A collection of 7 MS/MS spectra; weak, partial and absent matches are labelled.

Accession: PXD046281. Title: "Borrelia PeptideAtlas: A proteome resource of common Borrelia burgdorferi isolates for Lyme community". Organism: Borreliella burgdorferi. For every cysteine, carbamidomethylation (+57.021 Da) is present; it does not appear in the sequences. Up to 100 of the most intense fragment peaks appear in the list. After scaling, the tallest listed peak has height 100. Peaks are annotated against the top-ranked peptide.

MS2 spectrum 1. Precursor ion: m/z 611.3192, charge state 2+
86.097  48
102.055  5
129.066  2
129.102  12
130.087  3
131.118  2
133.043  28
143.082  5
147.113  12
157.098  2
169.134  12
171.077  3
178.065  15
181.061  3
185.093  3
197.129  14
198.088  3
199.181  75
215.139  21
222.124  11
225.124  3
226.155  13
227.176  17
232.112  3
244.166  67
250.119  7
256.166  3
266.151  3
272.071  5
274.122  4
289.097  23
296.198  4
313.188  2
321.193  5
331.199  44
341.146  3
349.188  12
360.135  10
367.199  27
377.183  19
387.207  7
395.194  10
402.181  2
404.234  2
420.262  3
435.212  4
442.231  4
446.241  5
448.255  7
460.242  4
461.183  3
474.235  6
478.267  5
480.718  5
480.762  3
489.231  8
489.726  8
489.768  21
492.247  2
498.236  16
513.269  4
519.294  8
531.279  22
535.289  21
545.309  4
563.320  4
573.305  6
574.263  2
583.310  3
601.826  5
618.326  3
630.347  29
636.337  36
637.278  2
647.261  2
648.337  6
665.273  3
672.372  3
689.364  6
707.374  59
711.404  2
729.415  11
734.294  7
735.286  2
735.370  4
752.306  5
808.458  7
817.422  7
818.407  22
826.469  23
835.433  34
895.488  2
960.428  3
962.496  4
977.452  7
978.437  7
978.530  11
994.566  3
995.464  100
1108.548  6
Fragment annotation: nothing assigned
Rank 1: unidentified

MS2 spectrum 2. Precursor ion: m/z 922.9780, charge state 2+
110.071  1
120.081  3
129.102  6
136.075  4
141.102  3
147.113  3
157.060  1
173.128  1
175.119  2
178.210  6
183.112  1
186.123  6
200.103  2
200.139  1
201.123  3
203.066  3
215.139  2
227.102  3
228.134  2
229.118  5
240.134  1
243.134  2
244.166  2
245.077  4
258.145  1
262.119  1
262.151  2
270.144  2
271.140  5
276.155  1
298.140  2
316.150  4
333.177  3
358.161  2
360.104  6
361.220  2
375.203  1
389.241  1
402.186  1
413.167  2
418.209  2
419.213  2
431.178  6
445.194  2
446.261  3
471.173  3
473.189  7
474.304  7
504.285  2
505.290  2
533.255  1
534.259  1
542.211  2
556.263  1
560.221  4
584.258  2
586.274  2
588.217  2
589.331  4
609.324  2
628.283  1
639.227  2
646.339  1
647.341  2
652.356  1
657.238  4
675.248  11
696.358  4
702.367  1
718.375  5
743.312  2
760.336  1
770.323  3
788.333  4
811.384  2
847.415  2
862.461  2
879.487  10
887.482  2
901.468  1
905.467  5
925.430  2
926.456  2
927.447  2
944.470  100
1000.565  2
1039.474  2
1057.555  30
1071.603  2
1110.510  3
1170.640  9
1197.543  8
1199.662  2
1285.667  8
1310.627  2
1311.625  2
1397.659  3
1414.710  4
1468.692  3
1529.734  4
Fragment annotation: nothing assigned
Rank 1: not identified

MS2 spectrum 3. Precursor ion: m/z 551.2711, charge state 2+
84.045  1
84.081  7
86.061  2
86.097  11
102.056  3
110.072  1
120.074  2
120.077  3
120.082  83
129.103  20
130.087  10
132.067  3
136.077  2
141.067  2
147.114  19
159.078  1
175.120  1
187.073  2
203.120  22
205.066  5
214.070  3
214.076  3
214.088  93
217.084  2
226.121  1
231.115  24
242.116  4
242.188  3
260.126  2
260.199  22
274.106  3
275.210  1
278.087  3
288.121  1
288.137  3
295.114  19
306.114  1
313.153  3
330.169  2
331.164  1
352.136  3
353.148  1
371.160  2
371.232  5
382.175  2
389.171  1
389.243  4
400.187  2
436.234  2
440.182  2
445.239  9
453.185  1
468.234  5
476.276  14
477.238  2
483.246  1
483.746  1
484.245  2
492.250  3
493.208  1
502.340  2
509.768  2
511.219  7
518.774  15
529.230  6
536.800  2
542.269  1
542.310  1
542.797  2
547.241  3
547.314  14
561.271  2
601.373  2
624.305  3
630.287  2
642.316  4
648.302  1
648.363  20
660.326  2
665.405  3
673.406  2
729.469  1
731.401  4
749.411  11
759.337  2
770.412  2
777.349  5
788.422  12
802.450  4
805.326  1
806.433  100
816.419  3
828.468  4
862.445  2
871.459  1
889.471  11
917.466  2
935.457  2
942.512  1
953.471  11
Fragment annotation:
y_1 147.11
y_2 260.20
y_3 389.24
y_4 476.28
y_5 547.31
y_6 648.36
y_7 749.41
y_8 806.43
y_9 953.47
y_9^2 477.24
b_2 295.11
b_3 352.14
b_4 453.19
y_1-H2O 129.10
y_1-NH3 130.09
y_2-H2O 242.19
y_3-H2O 371.23
y_7-H2O 731.40
y_8-H2O 788.42
y_9-CH4SO 889.47
y_9-H2O 935.46
y_9-CH4SO^2 445.24
y_9-H2O^2 468.23
b_2-CH4SO 231.12
b_3-CH4SO 288.14
b_6-CH4SO 561.27
b_7-CH4SO 648.30
b_8-CH4SO 777.35
precursor-CH4SO^2 518.77
int(GT-H2O) 141.07
int(GT) 159.08
int(M(+15.99)G) 205.07
int(SE) 217.08
int(GTT-H2O) 242.12
int(GTT) 260.13
int(ASE) 288.12
int(M(+15.99)GT) 306.11
int(SEL) 330.17
int(GTTA) 331.16
int(TASE) 389.17
immonium E-H2O 84.05
immonium K-NH3 84.08
immonium L/I 86.10
immonium E 102.06
immonium F 120.08
Rank 1: FM(+15.99)GTTASELK selected as M+1 0.99

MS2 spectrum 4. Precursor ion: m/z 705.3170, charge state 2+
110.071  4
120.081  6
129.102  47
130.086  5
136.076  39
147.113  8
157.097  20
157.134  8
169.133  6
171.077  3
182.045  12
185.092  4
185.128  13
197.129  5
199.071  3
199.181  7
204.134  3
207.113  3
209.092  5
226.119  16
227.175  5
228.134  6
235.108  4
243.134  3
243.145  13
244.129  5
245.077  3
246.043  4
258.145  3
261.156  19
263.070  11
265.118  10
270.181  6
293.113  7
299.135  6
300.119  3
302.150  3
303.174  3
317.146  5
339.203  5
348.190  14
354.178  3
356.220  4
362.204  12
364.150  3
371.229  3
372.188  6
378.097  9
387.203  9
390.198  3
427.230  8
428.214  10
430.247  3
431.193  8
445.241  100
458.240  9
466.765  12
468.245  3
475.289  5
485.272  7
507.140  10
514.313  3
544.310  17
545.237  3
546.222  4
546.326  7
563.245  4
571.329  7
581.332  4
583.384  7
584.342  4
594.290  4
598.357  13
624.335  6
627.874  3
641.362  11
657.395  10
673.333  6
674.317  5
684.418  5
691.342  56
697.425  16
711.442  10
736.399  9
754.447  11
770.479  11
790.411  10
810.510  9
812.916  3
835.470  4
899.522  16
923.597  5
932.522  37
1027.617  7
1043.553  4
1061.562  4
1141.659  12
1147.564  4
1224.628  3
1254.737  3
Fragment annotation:
y_1 147.11
y_2 261.16
y_3 390.20
y_5 594.29
y_6 691.34
y_7 790.41
y_10 1147.56
b_2 263.07
b_3 378.10
b_4 507.14
y_1-H2O 129.10
y_1-NH3 130.09
y_2-H2O 243.15
y_2-NH3 244.13
y_3-H2O 372.19
y_6-H2O 673.33
y_6-NH3 674.32
b_2-CH4SO 199.07
immonium F 120.08
Rank 1: DM(+15.99)DELVPGFENK 0.99

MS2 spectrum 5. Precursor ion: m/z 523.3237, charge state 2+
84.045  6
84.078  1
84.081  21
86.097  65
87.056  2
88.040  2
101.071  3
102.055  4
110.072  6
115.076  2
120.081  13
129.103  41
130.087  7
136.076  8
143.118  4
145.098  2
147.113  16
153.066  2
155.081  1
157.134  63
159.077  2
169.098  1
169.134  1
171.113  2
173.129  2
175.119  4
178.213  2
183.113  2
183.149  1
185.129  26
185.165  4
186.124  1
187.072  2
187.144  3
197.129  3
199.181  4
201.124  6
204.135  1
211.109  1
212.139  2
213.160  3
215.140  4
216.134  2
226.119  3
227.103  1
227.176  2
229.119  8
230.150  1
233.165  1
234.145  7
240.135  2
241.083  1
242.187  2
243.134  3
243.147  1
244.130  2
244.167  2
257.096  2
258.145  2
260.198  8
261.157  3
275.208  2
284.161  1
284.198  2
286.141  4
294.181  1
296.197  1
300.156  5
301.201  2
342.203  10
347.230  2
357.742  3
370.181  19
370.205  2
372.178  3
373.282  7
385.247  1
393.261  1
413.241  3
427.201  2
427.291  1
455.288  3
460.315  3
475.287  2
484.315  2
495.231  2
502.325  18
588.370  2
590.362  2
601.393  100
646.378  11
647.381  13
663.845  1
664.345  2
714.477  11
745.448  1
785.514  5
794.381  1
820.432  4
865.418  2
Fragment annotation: nothing assigned
Rank 1: none found

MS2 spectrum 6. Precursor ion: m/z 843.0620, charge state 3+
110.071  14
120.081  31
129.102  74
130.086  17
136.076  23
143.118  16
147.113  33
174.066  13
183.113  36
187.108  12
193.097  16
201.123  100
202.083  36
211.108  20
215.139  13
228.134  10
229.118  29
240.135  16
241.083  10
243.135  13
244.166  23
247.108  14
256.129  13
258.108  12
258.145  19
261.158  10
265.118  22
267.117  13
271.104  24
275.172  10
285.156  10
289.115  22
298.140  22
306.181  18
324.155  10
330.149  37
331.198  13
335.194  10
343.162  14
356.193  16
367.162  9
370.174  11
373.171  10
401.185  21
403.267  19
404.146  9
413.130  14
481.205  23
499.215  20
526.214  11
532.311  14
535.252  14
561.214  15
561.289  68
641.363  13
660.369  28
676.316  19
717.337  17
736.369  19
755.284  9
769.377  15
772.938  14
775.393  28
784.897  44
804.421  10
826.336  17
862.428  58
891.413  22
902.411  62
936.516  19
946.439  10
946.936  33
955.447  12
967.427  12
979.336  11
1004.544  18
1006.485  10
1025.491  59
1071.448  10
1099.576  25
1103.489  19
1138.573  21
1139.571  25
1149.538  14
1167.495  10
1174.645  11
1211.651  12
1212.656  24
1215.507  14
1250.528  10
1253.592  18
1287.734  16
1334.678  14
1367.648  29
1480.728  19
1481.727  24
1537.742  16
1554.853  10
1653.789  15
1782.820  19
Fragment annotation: nothing assigned
Rank 1: not identified

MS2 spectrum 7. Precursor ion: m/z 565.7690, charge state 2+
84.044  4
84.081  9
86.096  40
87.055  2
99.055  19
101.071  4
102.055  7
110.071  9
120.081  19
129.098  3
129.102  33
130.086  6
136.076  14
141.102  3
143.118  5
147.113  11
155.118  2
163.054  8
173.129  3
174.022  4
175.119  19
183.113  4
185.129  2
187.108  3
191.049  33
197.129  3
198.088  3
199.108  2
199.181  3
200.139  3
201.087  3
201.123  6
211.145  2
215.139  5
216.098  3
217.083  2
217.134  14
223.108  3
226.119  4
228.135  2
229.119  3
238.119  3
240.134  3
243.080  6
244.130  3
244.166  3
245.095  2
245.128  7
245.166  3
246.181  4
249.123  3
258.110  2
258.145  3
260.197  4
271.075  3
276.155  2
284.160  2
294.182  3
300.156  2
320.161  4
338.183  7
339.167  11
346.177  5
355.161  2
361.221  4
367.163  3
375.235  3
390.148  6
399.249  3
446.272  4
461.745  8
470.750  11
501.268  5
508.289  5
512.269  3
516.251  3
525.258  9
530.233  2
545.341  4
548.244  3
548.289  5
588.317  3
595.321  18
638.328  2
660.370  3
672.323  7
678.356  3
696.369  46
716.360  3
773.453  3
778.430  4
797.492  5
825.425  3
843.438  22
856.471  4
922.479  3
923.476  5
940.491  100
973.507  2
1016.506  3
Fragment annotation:
y_1 175.12
y_3 361.22
y_4 508.29
y_5 595.32
y_6 696.37
y_7 843.44
y_8 940.49
y_8^2 470.75
y_6-H2O 678.36
y_7-H2O 825.43
y_8-H2O 922.48
y_8-H2O^2 461.75
b_2-CH4SO 223.11
int(PFT) 346.18
immonium F 120.08
y_8-H2O isotope 923.48
Rank 1: (+42.01)-M(+15.99)PFTSFSVR selected as M+1 0.90